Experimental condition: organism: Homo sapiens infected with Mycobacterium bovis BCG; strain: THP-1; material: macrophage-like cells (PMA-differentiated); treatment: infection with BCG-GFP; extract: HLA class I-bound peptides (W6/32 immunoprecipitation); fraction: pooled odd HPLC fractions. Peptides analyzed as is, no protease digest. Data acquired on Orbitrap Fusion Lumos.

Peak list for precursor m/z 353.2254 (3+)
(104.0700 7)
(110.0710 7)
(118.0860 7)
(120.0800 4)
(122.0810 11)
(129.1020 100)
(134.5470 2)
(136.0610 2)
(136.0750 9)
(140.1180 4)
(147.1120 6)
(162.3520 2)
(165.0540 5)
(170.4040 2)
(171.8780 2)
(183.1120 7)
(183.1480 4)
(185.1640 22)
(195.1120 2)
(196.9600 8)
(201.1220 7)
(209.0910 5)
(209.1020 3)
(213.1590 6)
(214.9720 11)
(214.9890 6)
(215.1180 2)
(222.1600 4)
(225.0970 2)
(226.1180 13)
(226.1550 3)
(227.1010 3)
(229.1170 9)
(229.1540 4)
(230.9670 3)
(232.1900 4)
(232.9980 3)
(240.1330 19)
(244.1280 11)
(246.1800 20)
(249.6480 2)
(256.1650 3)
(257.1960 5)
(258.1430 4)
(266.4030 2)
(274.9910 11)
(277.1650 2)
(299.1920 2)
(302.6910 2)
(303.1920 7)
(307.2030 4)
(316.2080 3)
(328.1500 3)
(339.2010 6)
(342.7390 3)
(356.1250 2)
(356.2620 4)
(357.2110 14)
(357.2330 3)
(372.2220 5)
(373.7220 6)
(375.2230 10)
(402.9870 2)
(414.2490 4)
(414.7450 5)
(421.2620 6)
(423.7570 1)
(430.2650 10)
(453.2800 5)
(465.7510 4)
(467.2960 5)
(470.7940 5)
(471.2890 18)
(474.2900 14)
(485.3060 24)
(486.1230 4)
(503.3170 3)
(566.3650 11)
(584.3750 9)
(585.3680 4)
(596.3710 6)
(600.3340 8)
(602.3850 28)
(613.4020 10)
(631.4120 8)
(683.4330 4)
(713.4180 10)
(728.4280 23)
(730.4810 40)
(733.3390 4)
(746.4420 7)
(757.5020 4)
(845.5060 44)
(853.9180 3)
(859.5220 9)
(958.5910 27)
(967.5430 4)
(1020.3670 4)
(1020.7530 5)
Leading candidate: KKDIKDLVV
Reliability: very high
Formula: C48H88N12O14
Calculated monoisotopic mass: 1056.6543 Da
Precursor error: +0.1 ppm
Intensity explained: 26%
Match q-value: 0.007
Precursor neutral mass: 1056.654 Da
Peaks accounted for:
118.09 y1
129.10 b2++
257.20 b2
307.20 b5++
357.21 KDI internal
372.22 b3
421.26 b7++
467.30 b4-H2O
470.79 b8++
485.31 b4
596.37 b5-NH3
613.40 b5
728.43 b6